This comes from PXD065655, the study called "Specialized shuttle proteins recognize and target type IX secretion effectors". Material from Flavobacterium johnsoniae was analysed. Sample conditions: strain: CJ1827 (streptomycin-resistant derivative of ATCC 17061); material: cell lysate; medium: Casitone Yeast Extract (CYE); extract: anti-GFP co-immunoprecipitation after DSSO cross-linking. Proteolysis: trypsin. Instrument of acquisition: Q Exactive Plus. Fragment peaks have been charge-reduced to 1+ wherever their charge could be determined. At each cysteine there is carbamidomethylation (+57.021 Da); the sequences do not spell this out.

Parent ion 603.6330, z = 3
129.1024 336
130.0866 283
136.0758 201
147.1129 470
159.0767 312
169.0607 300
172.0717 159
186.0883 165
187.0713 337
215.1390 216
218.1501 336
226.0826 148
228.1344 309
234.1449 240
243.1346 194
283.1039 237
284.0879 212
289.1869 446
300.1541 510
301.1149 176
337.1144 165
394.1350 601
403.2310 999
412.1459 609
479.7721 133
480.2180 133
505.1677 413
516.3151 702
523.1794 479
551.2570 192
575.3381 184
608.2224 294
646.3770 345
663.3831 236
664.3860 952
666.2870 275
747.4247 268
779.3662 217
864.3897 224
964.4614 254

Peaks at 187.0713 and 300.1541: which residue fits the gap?
The gap comes to 113.0828. The residue that fits is leucine or isoleucine (L/I), residue mass 113.0841.

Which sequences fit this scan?
DAIVQFNGGCTAEIVSK (confidence 99%)

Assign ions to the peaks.
y1 at 147.11, y2 at 234.14, y5 at 575.34, y6 at 646.38, y7 at 747.42, b2 at 187.07, b3 at 300.15, y1-H2O at 129.10, y1-NH3 at 130.09, y4-NH3^2+ at 215.14, b2-H2O at 169.06, a2 at 159.08